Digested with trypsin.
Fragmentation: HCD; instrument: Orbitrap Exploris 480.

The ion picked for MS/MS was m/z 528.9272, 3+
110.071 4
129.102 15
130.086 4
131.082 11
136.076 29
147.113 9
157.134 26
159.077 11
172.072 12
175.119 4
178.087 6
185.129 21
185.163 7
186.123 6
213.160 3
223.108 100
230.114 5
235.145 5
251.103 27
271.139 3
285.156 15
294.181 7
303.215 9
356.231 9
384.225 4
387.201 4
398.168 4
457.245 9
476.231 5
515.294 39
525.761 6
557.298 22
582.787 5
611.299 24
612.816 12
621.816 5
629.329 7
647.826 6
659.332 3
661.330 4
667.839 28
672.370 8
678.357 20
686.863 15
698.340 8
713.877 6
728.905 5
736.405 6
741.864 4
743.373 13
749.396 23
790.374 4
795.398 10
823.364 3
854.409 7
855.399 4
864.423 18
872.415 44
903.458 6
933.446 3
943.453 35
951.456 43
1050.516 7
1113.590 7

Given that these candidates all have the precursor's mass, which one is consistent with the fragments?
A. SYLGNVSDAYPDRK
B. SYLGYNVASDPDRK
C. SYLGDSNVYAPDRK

Final answer: A, SYLGNVSDAYPDRK.

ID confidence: 99%
Peak identities:
y1-H2O+ 129.102
y1-NH3+ 130.086
Imm-Y 136.076
y1+ 147.113
int(GN) 172.072
a2+ 223.108
b2+ 251.103
int(GNV) 271.139
int(LGN) 285.156
y2+ 303.215
int(LGNV) 384.225
y8++ 476.231
y4+ 515.294
y9++ 525.761
y10++ 582.787
y11++ 611.299
y12-NH3++ 659.332
y5-NH3+ 661.330
y12++ 667.839
y5+ 678.357
y6+ 749.396
y7+ 864.423
y8-H2O+ 933.446
y8+ 951.456
y9+ 1050.516
Likely also present: LAENTAYFK/2 at m/z 528.77, with b2+ 185.129, y2+ 294.181, y3+ 457.245, y5+ 629.329, y6+ 743.373, y7+ 872.415, y8+ 943.453